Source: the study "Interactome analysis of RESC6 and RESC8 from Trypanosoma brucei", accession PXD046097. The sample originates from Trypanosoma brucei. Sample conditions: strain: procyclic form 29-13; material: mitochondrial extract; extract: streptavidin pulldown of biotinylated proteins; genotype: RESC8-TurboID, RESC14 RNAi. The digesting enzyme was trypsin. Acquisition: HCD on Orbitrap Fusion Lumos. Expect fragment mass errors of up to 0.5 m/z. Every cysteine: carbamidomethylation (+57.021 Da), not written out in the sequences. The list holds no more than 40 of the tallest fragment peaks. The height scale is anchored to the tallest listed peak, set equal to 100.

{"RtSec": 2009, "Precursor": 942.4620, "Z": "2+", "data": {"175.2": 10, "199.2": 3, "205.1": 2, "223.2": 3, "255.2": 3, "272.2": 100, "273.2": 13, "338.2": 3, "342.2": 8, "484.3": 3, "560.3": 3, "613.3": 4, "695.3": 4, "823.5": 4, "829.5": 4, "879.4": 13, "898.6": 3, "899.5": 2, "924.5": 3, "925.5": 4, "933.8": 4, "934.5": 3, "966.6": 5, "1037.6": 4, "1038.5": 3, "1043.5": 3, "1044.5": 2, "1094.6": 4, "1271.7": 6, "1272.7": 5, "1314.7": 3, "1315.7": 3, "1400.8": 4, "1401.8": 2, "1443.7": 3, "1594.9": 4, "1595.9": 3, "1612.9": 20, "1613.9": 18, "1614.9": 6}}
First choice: LLDVEGYKHTDEPDPR (0.99)
PTMs: none
Precursor error: +1.8 ppm
Matched intensity: 74%
Order taken from the database: L1-D3, G6-Y7, H9-D11, P13-D14
Interpreted peaks:
175.2,y1
199.2,a2
255.2,y2-NH3
272.2,y2
342.2,b3
484.3,y4
613.3,y5
933.8,precursor-H2O^2
966.6,y8
1037.6,b9-H2O
1038.5,b9-H2O 13C
1094.6,y9
1271.7,b11
1272.7,b11 13C
1314.7,y11
1315.7,y11 13C
1400.8,b12
1401.8,b12 13C
1443.7,y12
1594.9,b14-H2O
1612.9,b14
1613.9,b14 13C